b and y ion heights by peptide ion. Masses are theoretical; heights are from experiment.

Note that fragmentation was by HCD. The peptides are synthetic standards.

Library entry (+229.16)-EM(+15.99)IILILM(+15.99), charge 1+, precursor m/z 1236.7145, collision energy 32
1071.669 0.25 = b7+
958.584 0.75 = b6+
845.500 1.00 = b5+
732.416 0.70 = b4+
619.332 0.35 = b3+
506.248 0.15 = b2+
392.221 0.01 = y3+
359.213 0.10 = b1+
279.137 0.03 = y2+
166.053 0.01 = y1+

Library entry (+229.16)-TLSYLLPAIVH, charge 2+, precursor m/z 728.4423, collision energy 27
1300.808 0.44 = b10+
1201.739 0.36 = b9+
1088.655 0.25 = b8+
1012.583 0.06 = y9+
920.565 1.00 = b6+
807.481 0.24 = b5+
694.397 0.06 = b4+
536.319 0.28 = y5+
531.334 0.03 = b3+
444.302 0.03 = b2+
439.266 0.03 = y4+
368.229 0.06 = y3+
255.145 0.47 = y2+
156.077 0.89 = y1+

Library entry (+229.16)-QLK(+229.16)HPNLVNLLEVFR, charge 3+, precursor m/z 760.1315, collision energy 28
1450.817 0.16 = y12+
1313.758 0.73 = y11+
1216.705 0.14 = y10+
1102.662 0.16 = y9+
1052.638 0.14 = b14++
989.578 0.23 = y8+
979.104 0.07 = b13++
965.630 0.27 = b4+
961.083 0.07 = y14++
929.569 0.27 = b12++
904.541 0.07 = y13++
890.509 0.30 = y7+
865.048 0.09 = b11++
828.571 0.14 = b3+
808.506 0.27 = b10++
776.466 0.11 = y6+
751.964 0.20 = b9++
694.943 0.18 = b8++
663.382 0.11 = y5+
657.382 0.16 = y11++
645.408 0.25 = b7++
588.866 0.34 = b6++
550.298 0.05 = y4+
531.845 0.05 = b5++
483.318 1.00 = b4++
471.313 0.14 = b2+
421.256 0.18 = y3+
414.789 0.25 = b3++
358.229 0.16 = b1+
322.187 0.05 = y2+
175.119 0.23 = y1+
120.081 0.07 = immonium F

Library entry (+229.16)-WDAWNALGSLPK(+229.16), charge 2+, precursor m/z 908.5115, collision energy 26
1400.774 0.08 = y11+
1343.695 0.27 = b10+
1285.747 0.20 = y10+
1230.610 0.13 = b9+
1214.709 0.09 = y9+
1143.578 0.07 = b8+
1086.557 0.22 = b7+
1028.630 0.14 = y8+
973.473 0.16 = b6+
914.587 0.10 = y7+
902.436 0.12 = b5+
843.550 0.15 = y6+
788.393 0.13 = b4+
730.466 0.30 = y5+
673.445 0.08 = y4+
602.314 0.14 = b3+
586.413 0.12 = y3+
531.276 0.37 = b2+
473.328 1.00 = y2+
416.250 0.15 = b1+
376.276 0.08 = y1+

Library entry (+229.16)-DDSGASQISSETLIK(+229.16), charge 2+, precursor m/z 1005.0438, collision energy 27
1633.812 0.13 = b14+
1549.864 0.15 = y13+
1520.728 0.08 = b13+
1407.644 0.05 = b12+
1334.773 0.13 = y10+
1306.596 0.10 = b11+
1247.741 0.06 = y9+
1177.553 0.04 = b10+
1119.682 0.14 = y8+
1090.521 0.09 = b9+
1006.598 0.47 = y7+
1003.489 0.41 = b8+
919.566 0.16 = y6+
890.405 0.31 = b7+
832.534 0.09 = y5+
762.347 0.14 = b6+
703.492 0.26 = y4+
675.315 0.25 = b5+
604.278 0.08 = b4+
602.444 0.18 = y3+
547.256 0.14 = b3+
489.360 0.35 = y2+
460.224 0.74 = b2+
376.276 1.00 = y1+
345.197 0.32 = b1+